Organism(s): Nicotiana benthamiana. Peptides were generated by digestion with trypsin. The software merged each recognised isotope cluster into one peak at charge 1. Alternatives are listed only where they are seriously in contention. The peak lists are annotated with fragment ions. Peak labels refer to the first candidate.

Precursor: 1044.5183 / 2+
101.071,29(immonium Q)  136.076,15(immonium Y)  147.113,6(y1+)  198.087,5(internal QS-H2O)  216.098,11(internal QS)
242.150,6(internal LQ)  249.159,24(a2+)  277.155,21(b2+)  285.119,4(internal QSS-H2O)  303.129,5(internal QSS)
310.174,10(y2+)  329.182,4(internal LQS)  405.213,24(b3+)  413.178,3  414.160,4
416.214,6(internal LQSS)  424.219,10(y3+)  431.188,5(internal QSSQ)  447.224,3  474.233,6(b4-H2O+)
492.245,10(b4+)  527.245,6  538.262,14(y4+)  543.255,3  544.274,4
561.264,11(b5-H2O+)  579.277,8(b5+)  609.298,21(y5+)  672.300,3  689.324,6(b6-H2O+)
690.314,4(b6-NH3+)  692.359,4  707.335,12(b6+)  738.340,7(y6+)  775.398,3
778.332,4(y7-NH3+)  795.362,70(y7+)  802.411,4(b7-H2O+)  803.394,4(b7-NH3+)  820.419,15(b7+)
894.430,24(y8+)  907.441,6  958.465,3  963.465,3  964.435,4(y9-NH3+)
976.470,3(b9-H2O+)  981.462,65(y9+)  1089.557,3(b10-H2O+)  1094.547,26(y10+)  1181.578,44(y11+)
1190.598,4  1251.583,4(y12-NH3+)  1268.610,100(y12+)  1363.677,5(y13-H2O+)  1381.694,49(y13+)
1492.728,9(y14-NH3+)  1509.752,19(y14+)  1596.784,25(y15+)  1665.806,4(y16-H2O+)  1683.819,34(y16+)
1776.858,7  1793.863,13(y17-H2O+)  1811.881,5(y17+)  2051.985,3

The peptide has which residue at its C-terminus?
Lysine, K.

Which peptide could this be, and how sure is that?
YLQSSQLSSLSVGEANNYK - 99%

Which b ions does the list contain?
b2, b3, b4, b5, b6 and b7.